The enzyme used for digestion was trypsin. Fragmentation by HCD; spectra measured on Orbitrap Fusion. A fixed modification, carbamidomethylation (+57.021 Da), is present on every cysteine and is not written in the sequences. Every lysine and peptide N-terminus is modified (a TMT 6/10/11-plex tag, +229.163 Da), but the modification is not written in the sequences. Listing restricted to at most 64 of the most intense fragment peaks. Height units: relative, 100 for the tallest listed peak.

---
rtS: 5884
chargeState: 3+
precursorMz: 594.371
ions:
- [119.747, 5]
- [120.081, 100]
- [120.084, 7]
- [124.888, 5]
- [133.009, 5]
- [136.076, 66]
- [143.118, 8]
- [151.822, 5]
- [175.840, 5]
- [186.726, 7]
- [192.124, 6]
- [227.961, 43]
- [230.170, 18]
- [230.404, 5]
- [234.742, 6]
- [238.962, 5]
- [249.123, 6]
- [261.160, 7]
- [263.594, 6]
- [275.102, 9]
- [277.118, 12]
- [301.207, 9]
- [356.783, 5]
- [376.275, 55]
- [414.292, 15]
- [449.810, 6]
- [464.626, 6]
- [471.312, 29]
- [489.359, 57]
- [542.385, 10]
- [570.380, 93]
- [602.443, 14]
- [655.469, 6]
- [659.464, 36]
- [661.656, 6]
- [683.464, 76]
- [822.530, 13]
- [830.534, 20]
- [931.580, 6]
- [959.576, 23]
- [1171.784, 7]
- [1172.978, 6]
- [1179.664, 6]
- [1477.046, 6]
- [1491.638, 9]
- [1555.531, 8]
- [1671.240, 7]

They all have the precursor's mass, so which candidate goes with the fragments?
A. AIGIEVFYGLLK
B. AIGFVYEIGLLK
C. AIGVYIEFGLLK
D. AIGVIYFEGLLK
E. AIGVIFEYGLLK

Result: E, AIGVIFEYGLLK. Looking at matched b and y ions, we get 10 for A, 8 for B, 9 for C, 10 for D and 13 for E.

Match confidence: near certain, 99%
Explained peaks:
imm(F): 120.081
imm(Y): 136.076
whole tag: 230.170
internal-FE-CO: 249.123
internal-IF: 261.160
internal-FE: 277.118
b1: 301.207
y1: 376.275
b2: 414.292
b3: 471.312
y2: 489.359
a4: 542.385
b4: 570.380
y3: 602.443
a5: 655.469
y4: 659.464
b5: 683.464
y5: 822.530
b6: 830.534
a7: 931.580
b7: 959.576
b9: 1179.664